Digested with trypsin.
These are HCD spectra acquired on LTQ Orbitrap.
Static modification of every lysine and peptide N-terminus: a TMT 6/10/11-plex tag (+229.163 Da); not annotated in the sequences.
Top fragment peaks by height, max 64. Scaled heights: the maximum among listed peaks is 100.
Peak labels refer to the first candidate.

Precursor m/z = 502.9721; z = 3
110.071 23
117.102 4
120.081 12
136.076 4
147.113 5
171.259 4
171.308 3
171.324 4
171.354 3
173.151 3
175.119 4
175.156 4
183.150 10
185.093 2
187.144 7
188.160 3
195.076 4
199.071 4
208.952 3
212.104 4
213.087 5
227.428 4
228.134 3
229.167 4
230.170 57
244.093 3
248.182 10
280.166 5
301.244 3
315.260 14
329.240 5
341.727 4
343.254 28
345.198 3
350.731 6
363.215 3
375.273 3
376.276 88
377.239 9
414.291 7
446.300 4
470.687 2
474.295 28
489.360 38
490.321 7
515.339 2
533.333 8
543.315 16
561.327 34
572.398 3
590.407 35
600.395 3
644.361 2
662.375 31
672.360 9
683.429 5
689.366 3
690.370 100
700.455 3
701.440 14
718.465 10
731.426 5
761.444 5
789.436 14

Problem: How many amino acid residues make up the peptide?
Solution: A total of 9 residues.

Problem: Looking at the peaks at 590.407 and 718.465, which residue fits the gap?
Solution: The gap amounts to 128.058; the matching residue is glutamine (Q) at residue mass 128.059.

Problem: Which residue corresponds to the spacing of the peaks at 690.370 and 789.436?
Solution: The step is 99.066; valine (V) has residue mass 99.068 and matches it.

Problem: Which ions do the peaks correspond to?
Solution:
y1: 376.276
y2: 489.360
y3: 590.407
y4: 718.465
b1: 343.254
b2: 474.295
b3: 561.327
b4: 690.370
b5: 789.436
y3-H2O: 572.398
y4-H2O: 700.455
y4-NH3: 701.440
y4-H2O^2+: 350.731
b3-H2O: 543.315
b4-H2O: 672.360
a1: 315.260
a2: 446.300
a3: 533.333
a4: 662.375
a5: 761.444
int(VQ): 228.134
tag ion: 230.170

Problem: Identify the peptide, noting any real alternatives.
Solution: LMSEVQTLK
Assignment confidence: 99%

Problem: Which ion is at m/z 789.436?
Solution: The ion b5 gives the peak at m/z 789.436; it corresponds to the first 5 residues (LMSEV), charge 1+.